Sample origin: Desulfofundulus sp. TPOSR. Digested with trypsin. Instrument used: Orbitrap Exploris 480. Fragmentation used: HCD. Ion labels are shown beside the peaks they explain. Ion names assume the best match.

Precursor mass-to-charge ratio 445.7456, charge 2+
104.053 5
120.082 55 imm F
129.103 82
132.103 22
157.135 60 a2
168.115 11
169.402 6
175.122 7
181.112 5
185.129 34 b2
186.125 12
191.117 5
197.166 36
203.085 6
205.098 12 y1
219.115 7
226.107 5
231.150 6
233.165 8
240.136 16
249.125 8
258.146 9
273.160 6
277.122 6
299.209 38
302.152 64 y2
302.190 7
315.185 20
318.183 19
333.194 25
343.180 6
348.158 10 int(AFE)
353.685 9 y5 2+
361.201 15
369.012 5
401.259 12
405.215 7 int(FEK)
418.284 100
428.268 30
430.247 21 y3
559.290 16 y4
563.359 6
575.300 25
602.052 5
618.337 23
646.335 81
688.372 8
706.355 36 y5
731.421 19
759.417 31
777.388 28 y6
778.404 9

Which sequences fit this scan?
#1 LAFEKPW - firm

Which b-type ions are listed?
b2.